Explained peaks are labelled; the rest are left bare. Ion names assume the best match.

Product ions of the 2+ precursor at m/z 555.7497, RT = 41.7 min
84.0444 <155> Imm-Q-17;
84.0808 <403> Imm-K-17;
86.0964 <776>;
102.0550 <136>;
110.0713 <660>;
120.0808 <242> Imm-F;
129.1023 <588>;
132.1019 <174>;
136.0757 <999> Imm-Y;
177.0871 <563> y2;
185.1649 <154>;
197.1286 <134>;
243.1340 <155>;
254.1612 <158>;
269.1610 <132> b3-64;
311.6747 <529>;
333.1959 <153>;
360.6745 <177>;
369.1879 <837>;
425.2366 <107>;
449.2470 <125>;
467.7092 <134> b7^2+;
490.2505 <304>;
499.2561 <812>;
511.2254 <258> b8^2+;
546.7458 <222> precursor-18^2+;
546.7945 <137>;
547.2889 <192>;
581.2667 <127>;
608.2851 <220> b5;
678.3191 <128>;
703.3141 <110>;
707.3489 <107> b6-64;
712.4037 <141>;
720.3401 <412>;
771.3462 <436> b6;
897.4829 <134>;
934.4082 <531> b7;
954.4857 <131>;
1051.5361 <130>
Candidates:
* KM(ox)GQFYYSA, probability 99%
Molecular formula: C51H71N11O15S
Mass error: -0.3 ppm
Intensity explained: 37%
Backbone bonds with an ion: 4 of 8
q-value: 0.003
Source protein: Intraflagellar transport protein 56 (IFT56, A0AVF1)
Organism: Homo sapiens
Residues the ladder does not order: K1-F5

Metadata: Origin (species): Homo sapiens. Conditions of this sample: run type: fraction series; strain: SK-N-MC expressing HLA-A*02:01; material: cells; health: Ewing sarcoma; treatment: interferon gamma; dose: 100 IU/mL; time: 24 h; extract: HLA class I peptides (bb7.2 immunoprecipitation); fraction: 7. Enzyme: none (no digestion step). Acquisition details: instrument Orbitrap Fusion, fragmentation HCD.